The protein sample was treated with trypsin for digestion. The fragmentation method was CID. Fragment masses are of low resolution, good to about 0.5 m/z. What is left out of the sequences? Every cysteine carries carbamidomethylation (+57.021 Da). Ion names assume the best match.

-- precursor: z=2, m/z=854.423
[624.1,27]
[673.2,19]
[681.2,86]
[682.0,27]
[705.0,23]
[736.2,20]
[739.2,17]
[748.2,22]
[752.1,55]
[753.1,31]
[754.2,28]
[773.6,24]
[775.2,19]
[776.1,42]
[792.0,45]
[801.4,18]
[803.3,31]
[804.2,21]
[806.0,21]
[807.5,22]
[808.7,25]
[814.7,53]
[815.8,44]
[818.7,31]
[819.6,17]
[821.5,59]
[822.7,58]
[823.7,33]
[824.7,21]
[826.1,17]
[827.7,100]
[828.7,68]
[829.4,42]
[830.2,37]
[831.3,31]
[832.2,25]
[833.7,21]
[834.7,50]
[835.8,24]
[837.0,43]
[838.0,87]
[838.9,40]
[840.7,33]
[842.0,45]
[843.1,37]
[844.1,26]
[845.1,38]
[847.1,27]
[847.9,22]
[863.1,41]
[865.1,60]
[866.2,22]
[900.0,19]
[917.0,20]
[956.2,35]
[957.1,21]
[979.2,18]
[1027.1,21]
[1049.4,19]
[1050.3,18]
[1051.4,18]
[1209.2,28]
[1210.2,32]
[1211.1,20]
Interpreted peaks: 624.1: y6 | 681.2: y7 | 752.1: y8 | 865.1: y9 | 1049.4: y11 | 1209.2: y12 | 956.2: b9 | 826.1: b8-NH3 | 845.1: precursor-H2O++ | 682.0: y7 M+1 | 753.1: y8 M+1 | 866.2: y9 M+1 | 957.1: b9 M+1
Leading candidate: VGDQVCALLAGGGYAEK (fairly high)
PTMs: only the fixed ones; Chemical formula: C73H118N20O25S; Calculated mass: 1706.8298 Da; Matched intensity: 22%; Bonds covered: 6 of 16; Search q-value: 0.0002; Neutral mass: 1706.831 Da; Order taken from the database: V1-V5, A7-L8, G12-K17